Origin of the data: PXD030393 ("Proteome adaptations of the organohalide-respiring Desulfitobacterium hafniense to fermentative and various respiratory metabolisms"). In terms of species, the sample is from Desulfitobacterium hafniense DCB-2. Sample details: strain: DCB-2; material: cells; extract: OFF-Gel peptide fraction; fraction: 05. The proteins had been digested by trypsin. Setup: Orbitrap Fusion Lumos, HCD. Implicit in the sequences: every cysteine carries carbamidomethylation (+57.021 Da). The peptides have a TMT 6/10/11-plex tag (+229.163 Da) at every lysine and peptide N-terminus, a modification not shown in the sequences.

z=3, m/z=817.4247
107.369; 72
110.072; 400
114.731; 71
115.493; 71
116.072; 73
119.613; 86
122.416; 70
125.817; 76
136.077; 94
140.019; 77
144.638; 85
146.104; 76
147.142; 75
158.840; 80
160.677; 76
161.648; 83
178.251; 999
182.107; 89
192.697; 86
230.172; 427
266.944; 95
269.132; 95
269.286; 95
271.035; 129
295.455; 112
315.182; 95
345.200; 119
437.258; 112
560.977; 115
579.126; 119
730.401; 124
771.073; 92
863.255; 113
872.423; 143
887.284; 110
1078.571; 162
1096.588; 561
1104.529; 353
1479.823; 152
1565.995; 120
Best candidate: DNVATCVDHIPAGTTISFFR
Confidence: 0.60
Assignments:
* 1096.588 = y10
* 345.200 = b1
* 730.401 = b5
* 1104.529 = b8
* 1078.571 = y10-H2O
* 872.423 = b6-H2O
* 110.072 = H immonium
* 230.172 = whole tag